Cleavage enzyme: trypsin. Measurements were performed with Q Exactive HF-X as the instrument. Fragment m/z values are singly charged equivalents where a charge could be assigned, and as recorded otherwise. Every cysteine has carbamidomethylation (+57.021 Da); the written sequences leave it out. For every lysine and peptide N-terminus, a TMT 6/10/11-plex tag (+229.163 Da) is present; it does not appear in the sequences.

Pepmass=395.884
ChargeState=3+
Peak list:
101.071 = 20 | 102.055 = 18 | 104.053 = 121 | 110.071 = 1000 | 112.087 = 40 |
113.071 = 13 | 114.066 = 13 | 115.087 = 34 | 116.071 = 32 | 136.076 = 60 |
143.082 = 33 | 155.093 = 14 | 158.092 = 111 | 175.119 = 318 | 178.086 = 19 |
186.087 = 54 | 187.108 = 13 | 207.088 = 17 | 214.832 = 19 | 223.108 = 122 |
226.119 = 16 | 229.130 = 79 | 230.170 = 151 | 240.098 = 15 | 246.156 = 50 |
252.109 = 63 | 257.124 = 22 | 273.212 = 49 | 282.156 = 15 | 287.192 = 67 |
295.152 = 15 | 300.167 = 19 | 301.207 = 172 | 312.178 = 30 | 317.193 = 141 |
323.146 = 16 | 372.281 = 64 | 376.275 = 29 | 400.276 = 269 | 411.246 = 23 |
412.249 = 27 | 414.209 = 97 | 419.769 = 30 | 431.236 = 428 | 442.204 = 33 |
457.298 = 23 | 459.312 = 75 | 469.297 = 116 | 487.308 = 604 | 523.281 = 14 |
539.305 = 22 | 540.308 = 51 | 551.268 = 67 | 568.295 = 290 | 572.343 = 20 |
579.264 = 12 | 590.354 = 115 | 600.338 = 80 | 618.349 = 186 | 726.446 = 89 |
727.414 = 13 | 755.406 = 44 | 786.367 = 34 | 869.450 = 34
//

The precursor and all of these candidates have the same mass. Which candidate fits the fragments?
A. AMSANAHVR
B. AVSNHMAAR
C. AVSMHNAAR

The peptide is AVSMHNAAR (C). Matched b and y ion counts: 3 for A, 8 for B and 12 for C.

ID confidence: 0.99
Interpreted peaks: Imm-M at 104.053, Imm-H at 110.071, Imm-R-NH3 at 112.087, internal AA-CO at 115.087, internal AA at 143.082, y1-NH3 at 158.092, y1 at 175.119, internal NA at 186.087, internal VS at 187.108, y2-NH3 at 229.130, whole tag at 230.170, y2 at 246.156, internal HN at 252.109, internal NAA at 257.124, a1 at 273.212, y3-NH3 at 300.167, b1 at 301.207, y3 at 317.193, internal HNA at 323.146, a2 at 372.281, b2 at 400.276, y4-NH3 at 414.209, y4 at 431.236, a3 at 459.312, b3-H2O at 469.297, b3 at 487.308, y5-NH3 at 551.268, y5 at 568.295, a4 at 590.354, b4-H2O at 600.338, b4 at 618.349, a5 at 727.414, b5 at 755.406, y7 at 786.367, b6 at 869.450